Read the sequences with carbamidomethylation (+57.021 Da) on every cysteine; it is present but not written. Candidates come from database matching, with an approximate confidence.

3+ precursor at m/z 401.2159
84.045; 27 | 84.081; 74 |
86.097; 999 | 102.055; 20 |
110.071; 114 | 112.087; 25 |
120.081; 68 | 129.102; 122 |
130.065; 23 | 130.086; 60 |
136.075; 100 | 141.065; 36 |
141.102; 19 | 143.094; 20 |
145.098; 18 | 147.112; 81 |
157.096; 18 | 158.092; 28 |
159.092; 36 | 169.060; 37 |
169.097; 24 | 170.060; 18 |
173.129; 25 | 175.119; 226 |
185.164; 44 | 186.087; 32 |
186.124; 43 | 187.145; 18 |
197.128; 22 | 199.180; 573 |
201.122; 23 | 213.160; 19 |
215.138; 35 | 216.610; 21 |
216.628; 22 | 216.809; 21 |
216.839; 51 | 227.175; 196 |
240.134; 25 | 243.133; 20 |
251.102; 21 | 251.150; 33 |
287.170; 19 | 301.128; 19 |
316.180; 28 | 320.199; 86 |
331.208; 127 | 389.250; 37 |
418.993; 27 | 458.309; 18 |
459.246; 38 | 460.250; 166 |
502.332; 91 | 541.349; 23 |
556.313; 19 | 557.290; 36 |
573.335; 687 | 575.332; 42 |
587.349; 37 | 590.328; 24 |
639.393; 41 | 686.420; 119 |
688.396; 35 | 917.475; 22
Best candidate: ANVDYHLTIR - very strong, 99%
Mods: none
Formula: C53H84N16O16
Calculated mass: 1200.6251 Da
Explained intensity: 38%
Bond coverage: 6 of 9
Precursor neutral mass: 1200.626 Da
Residues the ladder does not order: A1-N2, D4-Y5, T8-I9
Matched peaks: 86.097 (immonium L/I), 110.071 (immonium H), 112.087 (immonium R-NH3), 136.075 (immonium Y), 158.092 (a2), 169.060 (b2-NH3), 175.119 (y1), 186.087 (b2), 186.124 (y3-H2O(2+)), 320.199 (y5(2+)), 389.250 (y3), 459.246 (y7(2+)), 502.332 (y4), 557.290 (y9-NH3(2+)), 639.393 (y5), 917.475 (y7)

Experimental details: Digested with trypsin. Peptides were fragmented with HCD and the spectra were recorded on Q Exactive HF-X.